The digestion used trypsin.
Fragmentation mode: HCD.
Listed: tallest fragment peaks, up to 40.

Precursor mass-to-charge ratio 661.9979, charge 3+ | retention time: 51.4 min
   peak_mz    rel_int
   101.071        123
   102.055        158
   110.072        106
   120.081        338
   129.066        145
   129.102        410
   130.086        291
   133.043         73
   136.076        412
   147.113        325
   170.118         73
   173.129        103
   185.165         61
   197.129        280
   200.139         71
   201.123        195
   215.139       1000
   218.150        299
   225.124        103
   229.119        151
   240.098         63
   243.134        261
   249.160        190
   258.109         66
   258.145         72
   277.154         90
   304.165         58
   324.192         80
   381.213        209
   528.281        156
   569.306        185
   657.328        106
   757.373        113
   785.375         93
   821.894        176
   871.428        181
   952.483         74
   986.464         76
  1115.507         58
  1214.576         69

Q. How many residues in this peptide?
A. 18 amino acid residues.

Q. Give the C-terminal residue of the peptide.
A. That is lysine (K).

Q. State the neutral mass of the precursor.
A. A neutral mass of 1982.972 Da follows from (m/z − 1.00728) × 3.

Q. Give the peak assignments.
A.
147.113 y1
218.150 y2
381.213 y3
528.281 y4
657.328 y5
785.375 y6
757.373 y14^2
821.894 y15^2
871.428 y16^2
243.134 b2
129.102 y1-18
130.086 y1-17
200.139 y2-18
201.123 y2-17
225.124 b2-18
324.192 b3-18
952.483 b10-18
102.055 a1
215.139 a2
129.066 GA internal
229.119 VE internal
240.098 QE-18 internal
258.109 QE internal
101.071 immonium Q
120.081 immonium F
136.076 immonium Y

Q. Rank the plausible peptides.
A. EIVESGRGAATQQEFYAK
Reliability: 99%